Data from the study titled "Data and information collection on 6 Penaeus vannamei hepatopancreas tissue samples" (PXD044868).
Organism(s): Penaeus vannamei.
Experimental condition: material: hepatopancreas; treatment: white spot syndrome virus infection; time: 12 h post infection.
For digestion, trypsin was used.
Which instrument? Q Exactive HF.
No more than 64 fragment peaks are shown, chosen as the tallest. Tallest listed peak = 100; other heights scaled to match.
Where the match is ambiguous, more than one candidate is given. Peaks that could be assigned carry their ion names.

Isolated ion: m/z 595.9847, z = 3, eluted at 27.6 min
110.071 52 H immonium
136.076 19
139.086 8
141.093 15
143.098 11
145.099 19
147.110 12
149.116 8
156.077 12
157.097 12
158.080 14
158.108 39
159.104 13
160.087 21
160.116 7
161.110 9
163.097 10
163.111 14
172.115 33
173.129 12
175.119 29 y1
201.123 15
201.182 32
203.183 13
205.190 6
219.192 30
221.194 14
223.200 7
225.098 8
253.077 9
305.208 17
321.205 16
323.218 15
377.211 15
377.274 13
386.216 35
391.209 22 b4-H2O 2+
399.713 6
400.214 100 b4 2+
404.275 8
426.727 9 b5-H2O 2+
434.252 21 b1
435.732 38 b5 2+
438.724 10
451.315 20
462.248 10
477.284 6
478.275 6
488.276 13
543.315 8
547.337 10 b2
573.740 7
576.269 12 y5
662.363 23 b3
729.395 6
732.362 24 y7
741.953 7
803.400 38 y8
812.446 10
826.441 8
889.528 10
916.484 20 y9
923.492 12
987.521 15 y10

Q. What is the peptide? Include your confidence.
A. (+304.21)-EIN(+0.98)HAIAGVGTNER, 99%

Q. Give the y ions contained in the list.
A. y1, y5, y7, y8, y9 and y10.

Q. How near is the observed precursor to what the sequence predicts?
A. The error is -0.1 ppm relative to the theoretical m/z of 595.9847.

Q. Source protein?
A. Annexin (C7M84_020853, A0A3R7QA34), residues 98 to 111.

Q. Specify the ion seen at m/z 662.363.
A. Ion b3 is the peak at m/z 662.363: the first 3 residues (EIN), charge 1+.